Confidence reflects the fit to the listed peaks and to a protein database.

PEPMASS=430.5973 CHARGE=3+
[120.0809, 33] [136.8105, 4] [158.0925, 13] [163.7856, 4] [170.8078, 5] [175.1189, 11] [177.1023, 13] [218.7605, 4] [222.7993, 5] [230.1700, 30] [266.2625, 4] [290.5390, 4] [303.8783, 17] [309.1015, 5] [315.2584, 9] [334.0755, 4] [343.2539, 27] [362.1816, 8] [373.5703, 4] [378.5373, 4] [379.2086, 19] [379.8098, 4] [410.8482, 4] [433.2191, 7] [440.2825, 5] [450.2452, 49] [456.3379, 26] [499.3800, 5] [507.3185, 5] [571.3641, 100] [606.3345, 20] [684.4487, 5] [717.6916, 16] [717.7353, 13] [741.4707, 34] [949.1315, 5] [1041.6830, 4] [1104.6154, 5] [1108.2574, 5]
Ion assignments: b3 at 571.3641 | y4 at 450.2452 | b5 at 741.4707 | immonium F at 120.0809 | intact tag at 230.1700 | b1 at 343.2539 | b2 at 456.3379 | y6 at 606.3345 | y3 at 379.2086 | y1-NH3 at 158.0925 | y1 at 175.1189 | a1 at 315.2584 | y3-NH3 at 362.1816 | y4-NH3 at 433.2191 | b4 at 684.4487
Proposed peptide: [TMT6plex]-LIDIGVAGFR
Confidence: low, 50%
Other possibilities: [TMT6plex]-LIDLGVAGFR, low, 50%
Observed mass: 1288.770 Da

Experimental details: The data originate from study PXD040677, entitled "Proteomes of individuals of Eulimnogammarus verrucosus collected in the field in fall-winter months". Experimental condition: organism: Eulimnogammarus verrucosus; material: whole body; setting: lake littoral, field collected. Digestion protease: trypsin. Measurements were performed with Q Exactive HF as the instrument. Peaks come from MaxQuant's processed lists, in which most multiply charged fragments are given as 1+.